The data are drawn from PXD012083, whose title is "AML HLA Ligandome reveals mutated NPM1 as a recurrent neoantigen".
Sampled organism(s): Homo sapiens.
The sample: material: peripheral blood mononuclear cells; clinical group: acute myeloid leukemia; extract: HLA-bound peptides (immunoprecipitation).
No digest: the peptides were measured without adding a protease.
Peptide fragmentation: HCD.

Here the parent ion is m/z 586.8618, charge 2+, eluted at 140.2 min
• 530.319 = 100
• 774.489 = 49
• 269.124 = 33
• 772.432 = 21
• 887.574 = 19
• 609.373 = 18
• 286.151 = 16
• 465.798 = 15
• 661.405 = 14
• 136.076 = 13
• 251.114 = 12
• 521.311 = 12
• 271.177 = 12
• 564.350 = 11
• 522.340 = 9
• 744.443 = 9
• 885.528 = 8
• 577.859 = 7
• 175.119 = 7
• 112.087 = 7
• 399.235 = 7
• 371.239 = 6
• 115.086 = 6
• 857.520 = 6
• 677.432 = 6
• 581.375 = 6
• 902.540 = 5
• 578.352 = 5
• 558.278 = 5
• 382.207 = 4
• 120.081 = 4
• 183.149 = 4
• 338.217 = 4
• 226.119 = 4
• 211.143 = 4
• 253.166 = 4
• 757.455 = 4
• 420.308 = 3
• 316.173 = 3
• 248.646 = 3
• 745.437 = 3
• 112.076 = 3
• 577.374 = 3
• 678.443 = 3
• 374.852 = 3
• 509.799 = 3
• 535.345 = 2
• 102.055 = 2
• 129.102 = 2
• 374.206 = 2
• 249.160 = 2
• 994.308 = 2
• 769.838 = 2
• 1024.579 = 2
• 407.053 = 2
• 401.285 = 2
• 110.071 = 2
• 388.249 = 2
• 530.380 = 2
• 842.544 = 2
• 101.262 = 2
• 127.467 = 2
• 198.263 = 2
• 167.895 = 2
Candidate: ERLPLYLRL
Posterior probability: 0.90
Calculated monoisotopic mass: 1171.7077 Da
Matched intensity: 57%
Precursor neutral mass: 1171.709 Da
Annotated peaks: 774.49 is y6, 269.12 is b2-NH3, 772.43 is b6, 887.57 is y7, 609.37 is b5, 286.15 is b2, 136.08 is Y immonium, 521.31 is b8++, 271.18 is y2-NH3, 564.35 is y4, 522.34 is y8++, 744.44 is a6, 885.53 is b7, 577.86 is parent-H2O++, 112.09 is R-NH3 immonium, 399.24 is b3, 371.24 is a3, 857.52 is a7, 677.43 is y5, 581.38 is a5, 578.35 is parent-NH3++, 382.21 is b3-NH3, 183.15 is internal LP-CO, 211.14 is internal LP, 757.46 is y6-NH3, 248.65 is b4++, 102.06 is a1, 374.21 is internal PLY, 1024.58 is b8-NH3, 401.29 is y3